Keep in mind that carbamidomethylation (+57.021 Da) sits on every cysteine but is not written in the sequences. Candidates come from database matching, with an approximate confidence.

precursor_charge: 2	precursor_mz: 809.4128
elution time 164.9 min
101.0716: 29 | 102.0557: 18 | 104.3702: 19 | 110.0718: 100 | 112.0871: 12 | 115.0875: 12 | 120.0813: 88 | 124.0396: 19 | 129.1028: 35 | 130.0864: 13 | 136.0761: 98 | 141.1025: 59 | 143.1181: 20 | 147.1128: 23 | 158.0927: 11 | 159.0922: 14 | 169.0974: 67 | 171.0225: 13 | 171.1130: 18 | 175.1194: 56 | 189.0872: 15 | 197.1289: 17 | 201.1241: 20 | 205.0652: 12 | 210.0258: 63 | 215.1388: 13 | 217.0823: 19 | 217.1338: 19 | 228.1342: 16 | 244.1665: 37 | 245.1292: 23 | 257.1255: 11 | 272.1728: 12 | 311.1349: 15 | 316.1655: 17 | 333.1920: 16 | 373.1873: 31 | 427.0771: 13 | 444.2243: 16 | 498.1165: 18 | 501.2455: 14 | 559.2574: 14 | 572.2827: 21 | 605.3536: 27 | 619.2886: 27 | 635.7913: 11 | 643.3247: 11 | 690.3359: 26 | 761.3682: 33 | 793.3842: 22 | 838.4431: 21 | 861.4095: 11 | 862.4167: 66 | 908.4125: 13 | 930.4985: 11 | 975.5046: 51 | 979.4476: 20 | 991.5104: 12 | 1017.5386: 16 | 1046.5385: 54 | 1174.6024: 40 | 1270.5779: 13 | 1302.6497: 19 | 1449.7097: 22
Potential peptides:
1. APFQQALTAAGGSGWR, probability 0.99
PTMs: none; Elemental formula: C72H108N22O21; Calculated mass: 1616.8059 Da; Error: +3.2 ppm; Backbone bonds with an ion: 10 of 15; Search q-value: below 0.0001; Observed mass: 1616.811 Da; Stretches of unproven order: A1-P2, G11-W15
Fragment ions: {"y(1)": 175.1194, "y(6)": 619.2886, "y(7)": 690.3359, "y(8)": 761.3682, "y(9)": 862.4167, "y(10)": 975.5046, "y(11)": 1046.5385, "y(12)": 1174.6024, "y(13)": 1302.6497, "y(14)": 1449.7097, "b(2)": 169.0974, "b(3)": 316.1655, "b(4)": 444.2243, "b(5)": 572.2827, "b(6)": 643.3247, "y(1)-NH3": 158.0927, "a(2)": 141.1025, "internal-LT-H2O": 197.1289, "internal-LT": 215.1388, "internal-PF-CO": 217.1338, "internal-PF": 245.1292, "internal-QQ": 257.1255, "internal-PFQ": 373.1873, "internal-PFQQ": 501.2455, "imm Q": 101.0716, "imm R-NH3": 112.0871, "imm F": 120.0813, "imm W": 159.0922}

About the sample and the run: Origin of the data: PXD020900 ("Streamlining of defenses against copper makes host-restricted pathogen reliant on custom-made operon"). Sampled organism(s): Bordetella bronchiseptica. The study examines how Bordetella species cope with copper excess. Bacteria grown in Stainer-Scholte medium with or without 2 mM CuSO4 were analysed by shotgun proteomics of soluble and insoluble fractions to find copper-induced proteins. Sample details: material: cells; medium: Stainer-Scholte medium. The digest was prepared with trypsin. Analysis was carried out on Q Exactive.